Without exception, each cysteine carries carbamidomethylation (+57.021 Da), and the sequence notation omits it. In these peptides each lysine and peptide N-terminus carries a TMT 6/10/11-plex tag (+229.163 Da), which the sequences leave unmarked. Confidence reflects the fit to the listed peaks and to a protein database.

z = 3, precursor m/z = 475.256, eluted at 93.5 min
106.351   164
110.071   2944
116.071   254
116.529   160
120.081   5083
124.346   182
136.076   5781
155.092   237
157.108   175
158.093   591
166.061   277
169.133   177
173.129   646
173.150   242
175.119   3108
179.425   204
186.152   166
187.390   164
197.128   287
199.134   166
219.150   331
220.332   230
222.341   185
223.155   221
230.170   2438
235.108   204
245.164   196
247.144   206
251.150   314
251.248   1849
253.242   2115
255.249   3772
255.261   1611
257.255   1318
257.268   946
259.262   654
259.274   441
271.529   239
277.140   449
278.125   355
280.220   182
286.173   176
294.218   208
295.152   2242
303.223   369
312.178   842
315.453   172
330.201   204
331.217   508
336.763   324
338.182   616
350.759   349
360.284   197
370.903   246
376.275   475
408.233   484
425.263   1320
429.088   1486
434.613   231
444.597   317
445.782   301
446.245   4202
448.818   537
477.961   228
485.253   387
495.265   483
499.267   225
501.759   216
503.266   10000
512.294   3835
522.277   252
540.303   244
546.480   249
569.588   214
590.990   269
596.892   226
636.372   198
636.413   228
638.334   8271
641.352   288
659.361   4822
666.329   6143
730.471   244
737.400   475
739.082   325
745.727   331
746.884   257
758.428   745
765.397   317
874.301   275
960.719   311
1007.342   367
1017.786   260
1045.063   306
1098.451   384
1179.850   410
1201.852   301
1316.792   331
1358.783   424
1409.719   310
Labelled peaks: 175.119 is y1 | 312.178 is y2 | 425.263 is y3 | 512.294 is y4 | 659.361 is y5 | 758.428 is y6 | 331.217 is b1 | 446.245 is b2 | 503.266 is b3 | 666.329 is b4 | 765.397 is b5 | 157.108 is y1-H2O | 158.093 is y1-NH3 | 295.152 is y2-NH3 | 408.233 is y3-NH3 | 495.265 is y4-NH3 | 641.352 is y5-H2O | 485.253 is b3-H2O | 303.223 is a1 | 638.334 is a4 | 737.400 is a5 | 219.150 is internal VF-CO | 223.155 is internal LH-CO | 235.108 is internal FS | 247.144 is internal VF | 251.150 is internal LH | 338.182 is internal SLH | 110.071 is immonium H | 120.081 is immonium F | 136.076 is immonium Y | 230.170 is whole tag
Peptide call: TDGYVFSLHR (99%)
Modifications: only the fixed ones
Theoretical neutral mass: 1422.7459 Da
Share of listed intensity explained: 69%

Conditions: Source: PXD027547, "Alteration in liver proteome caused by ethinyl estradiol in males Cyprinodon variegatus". Sample source (organism): Cyprinodon variegatus. The digestion used trypsin. Instrument used: LTQ Orbitrap Elite.